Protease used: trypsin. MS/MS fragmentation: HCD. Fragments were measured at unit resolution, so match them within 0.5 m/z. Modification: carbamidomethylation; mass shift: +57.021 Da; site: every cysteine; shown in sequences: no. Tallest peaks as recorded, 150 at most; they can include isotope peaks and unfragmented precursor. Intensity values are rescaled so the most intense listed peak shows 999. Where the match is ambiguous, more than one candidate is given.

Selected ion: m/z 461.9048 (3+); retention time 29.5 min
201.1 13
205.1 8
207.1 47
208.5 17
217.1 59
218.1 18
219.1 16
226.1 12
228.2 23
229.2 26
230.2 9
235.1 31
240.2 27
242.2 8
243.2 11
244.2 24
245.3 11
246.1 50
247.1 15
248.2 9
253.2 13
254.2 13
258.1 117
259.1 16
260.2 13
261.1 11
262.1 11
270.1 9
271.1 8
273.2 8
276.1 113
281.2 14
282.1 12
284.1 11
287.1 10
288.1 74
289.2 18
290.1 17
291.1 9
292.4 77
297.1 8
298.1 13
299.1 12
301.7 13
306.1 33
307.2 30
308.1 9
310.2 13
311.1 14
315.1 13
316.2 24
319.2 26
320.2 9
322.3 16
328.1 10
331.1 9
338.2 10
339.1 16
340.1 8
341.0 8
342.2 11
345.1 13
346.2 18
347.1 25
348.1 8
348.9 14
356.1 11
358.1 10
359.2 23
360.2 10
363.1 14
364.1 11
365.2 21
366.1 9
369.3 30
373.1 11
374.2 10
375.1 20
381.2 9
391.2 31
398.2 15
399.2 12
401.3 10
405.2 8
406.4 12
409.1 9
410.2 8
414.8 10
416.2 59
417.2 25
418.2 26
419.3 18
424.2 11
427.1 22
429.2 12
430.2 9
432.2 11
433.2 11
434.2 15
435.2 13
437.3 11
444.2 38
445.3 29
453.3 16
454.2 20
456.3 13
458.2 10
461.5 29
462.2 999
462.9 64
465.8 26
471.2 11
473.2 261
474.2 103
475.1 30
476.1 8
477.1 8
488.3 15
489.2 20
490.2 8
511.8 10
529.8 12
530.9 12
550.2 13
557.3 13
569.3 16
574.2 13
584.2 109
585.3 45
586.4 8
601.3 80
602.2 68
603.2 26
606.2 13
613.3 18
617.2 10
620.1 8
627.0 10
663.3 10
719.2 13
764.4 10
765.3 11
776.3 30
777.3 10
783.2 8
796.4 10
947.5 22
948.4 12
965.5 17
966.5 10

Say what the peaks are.
473.2: y5 | 474.2: y5 isotope | 601.3: y6 | 288.1: b3-H2O | 416.2: y4 | 217.1: b2-H2O | 246.1: y2 | 207.1: a2 | 306.1: b3 | 391.2: a4 | 235.1: b2 | 359.2: y3 | 947.5: y10-H2O | 965.5: y10 | 948.4: y10-H2O isotope | 966.5: y10 isotope | 764.4: y7

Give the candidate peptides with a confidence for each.
FSAIGSGYQGGLAR
Estimated confidence: firm

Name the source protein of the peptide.
General stress protein 16U (yceD, P80875), residues 170 to 183.

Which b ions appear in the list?
b2 and b3.